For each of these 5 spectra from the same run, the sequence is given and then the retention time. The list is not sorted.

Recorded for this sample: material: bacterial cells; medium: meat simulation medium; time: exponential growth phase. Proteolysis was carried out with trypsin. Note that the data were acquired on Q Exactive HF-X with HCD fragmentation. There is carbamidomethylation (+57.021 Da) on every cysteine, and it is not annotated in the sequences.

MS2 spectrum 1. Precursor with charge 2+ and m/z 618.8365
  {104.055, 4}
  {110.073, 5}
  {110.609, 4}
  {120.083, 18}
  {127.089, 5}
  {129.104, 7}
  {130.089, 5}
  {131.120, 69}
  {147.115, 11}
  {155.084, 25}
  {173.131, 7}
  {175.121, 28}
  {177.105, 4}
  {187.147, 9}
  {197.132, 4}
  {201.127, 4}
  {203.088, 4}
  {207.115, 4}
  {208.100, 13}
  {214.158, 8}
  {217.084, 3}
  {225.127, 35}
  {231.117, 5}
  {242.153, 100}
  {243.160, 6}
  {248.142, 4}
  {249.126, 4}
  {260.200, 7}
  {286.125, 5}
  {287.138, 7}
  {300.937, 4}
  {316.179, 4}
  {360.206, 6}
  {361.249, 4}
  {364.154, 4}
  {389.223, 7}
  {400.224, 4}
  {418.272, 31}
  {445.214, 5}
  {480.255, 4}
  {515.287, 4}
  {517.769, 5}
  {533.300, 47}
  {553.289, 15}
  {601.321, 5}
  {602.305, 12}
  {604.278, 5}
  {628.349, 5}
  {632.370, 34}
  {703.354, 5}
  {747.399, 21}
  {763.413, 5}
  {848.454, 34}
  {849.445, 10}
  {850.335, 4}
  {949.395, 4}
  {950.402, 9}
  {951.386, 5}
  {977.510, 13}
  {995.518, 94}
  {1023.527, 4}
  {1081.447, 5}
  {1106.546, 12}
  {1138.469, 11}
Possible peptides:
1. LQFTDVN[+0.9840]GTIK, probability 99%
Fragment annotation:
Imm-F: 120.083
y1-H2O: 129.104
y1-NH3: 130.089
y1: 147.115
a2: 214.158
TD internal: 217.084
b2-NH3: 225.127
FT-H2O internal: 231.117
b2: 242.153
FT internal: 249.126
y2: 260.200
y3: 361.249
FTD internal: 364.154
b3: 389.223
y4: 418.272
y5-H2O: 515.287
y5: 533.300
y10-H2O 2+: 553.289
y6: 632.370
y7: 747.399
y8: 848.454
y9-H2O: 977.510
y9: 995.518
y10-NH3: 1106.546
Eluted at 45.4 min

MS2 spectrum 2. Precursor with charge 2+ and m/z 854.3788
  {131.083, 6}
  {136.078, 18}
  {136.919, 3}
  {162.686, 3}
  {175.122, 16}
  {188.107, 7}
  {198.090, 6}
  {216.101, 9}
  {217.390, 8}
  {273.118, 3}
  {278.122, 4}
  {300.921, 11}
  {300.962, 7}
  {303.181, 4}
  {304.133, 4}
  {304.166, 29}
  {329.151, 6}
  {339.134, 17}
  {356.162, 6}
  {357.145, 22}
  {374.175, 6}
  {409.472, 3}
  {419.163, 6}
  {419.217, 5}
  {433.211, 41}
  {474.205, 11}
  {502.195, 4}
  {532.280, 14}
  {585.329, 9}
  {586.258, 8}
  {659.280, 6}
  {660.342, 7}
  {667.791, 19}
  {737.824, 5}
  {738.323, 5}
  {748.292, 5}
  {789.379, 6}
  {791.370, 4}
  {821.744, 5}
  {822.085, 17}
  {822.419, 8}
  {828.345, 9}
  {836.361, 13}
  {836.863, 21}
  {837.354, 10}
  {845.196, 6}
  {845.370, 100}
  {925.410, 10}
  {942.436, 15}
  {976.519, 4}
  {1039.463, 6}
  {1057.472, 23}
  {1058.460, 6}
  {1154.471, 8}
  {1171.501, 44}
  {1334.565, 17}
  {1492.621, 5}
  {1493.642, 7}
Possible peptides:
1. QSGTYNDH[+15.9949]EQVEER, probability 90%
Fragment annotation:
Imm-Y: 136.078
y1: 175.122
a2: 188.107
b2-H2O: 198.090
b2: 216.101
b3: 273.118
y2: 304.166
b4-H2O: 356.162
b4-NH3: 357.145
b4: 374.175
y3: 433.211
y4: 532.280
y9 2+: 586.258
y10-NH3 2+: 659.280
y5: 660.342
y10 2+: 667.791
y12-H2O 2+: 737.824
y12-NH3 2+: 738.323
b7-H2O: 748.292
y6: 789.379
p-H2O 2+: 845.370
y7-NH3: 925.410
y7: 942.436
y8-H2O: 1039.463
y8: 1057.472
y9-NH3: 1154.471
y9: 1171.501
y10: 1334.565
y12: 1492.621
Eluted at 28.7 min

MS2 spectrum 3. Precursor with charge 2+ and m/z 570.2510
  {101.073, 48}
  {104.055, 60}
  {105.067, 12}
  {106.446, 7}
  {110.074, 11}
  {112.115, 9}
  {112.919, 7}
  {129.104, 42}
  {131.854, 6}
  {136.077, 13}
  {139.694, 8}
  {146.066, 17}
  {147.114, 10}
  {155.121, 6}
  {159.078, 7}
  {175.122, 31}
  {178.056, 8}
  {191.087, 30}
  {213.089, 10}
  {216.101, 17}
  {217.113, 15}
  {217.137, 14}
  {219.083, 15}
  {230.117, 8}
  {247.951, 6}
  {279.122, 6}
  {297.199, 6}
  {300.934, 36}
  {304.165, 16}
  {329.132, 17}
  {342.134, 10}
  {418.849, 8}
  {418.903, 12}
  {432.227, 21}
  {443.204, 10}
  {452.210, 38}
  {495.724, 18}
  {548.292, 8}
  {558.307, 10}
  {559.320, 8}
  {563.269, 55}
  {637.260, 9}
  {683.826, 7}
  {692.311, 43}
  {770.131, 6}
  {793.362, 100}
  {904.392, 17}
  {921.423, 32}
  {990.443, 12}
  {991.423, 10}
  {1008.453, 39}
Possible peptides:
1. MSQTEMQER, probability 99%
Fragment annotation:
Imm-Q: 101.073
Imm-M: 104.055
y1: 175.122
a2: 191.087
SQ internal: 216.101
b2: 219.083
QT internal: 230.117
y2: 304.165
b3-H2O: 329.132
y3: 432.227
y7-H2O 2+: 452.210
y8-H2O 2+: 495.724
y4: 563.269
y5: 692.311
y6: 793.362
y7-NH3: 904.392
y7: 921.423
y8-H2O: 990.443
y8-NH3: 991.423
y8: 1008.453
Eluted at 25.8 min

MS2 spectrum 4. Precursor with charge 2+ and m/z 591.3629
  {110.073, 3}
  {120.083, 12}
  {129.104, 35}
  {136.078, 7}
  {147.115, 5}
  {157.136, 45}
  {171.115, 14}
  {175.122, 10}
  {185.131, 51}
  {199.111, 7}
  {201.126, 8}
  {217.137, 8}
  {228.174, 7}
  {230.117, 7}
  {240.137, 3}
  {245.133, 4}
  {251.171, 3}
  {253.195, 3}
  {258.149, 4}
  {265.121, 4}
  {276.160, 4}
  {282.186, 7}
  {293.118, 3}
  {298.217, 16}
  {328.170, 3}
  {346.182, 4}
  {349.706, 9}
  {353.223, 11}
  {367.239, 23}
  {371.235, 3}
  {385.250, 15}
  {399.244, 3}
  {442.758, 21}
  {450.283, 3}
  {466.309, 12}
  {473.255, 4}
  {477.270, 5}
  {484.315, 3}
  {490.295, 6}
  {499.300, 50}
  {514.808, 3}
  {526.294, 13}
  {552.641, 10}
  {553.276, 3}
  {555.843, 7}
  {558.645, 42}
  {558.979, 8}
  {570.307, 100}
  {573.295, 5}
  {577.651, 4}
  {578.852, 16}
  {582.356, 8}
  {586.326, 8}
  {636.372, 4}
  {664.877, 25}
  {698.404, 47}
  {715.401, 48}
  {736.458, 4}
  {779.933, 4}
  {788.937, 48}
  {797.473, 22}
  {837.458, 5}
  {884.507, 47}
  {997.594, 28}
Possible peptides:
1. AILSVKPGSGPR, probability 99%
Fragment annotation:
a2: 157.136
y1: 175.122
b2: 185.131
LS internal: 201.126
VK internal: 228.174
b3: 298.217
y7 2+: 349.706
b4-H2O: 367.239
b4: 385.250
y8 2+: 399.244
y9 2+: 442.758
b5-H2O: 466.309
y5: 473.255
b5: 484.315
y10-H2O 2+: 490.295
y10 2+: 499.300
y6-NH3: 553.276
y11 2+: 555.843
y6: 570.307
p-H2O 2+: 582.356
y7: 698.404
y8: 797.473
y9: 884.507
y10: 997.594
Eluted at 38.8 min

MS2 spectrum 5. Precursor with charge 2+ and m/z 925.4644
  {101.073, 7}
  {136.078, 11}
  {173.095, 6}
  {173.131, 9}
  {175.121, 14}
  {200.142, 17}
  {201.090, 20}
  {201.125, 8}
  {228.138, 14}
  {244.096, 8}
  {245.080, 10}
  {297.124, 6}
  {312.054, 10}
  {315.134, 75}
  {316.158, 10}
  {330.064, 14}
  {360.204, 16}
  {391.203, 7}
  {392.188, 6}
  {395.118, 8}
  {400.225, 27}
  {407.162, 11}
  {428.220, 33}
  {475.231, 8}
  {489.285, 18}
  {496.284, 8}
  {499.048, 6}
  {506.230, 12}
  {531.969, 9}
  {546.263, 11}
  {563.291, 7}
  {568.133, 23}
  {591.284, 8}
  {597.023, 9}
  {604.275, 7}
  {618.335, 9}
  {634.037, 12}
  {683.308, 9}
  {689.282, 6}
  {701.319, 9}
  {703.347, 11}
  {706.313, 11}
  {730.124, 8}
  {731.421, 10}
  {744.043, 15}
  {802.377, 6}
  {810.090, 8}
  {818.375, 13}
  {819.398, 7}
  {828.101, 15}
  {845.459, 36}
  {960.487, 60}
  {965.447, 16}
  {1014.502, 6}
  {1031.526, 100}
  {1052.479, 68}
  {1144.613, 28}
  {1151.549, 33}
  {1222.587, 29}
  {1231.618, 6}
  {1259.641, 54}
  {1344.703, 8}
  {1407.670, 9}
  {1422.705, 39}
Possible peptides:
1. AENLYDIAN[+0.9840]NLESNLR, probability 95%
Fragment annotation:
Imm-Y: 136.078
a2: 173.095
y1: 175.121
NL-CO internal: 200.142
b2: 201.090
NL internal: 228.138
EN internal: 244.096
b3-H2O: 297.124
b3: 315.134
NLY internal: 391.203
LYD internal: 392.188
a4: 400.225
b4: 428.220
y4: 489.285
NLYD internal: 506.230
a5: 563.291
b5: 591.284
y5: 618.335
b6-NH3: 689.282
y12-NH3 2+: 703.347
b6: 706.313
y6: 731.421
b7-NH3: 802.377
b7: 819.398
y7: 845.459
y8: 960.487
y9-NH3: 1014.502
y9: 1031.526
y10: 1144.613
y11: 1259.641
y12: 1422.705
Eluted at 52.0 min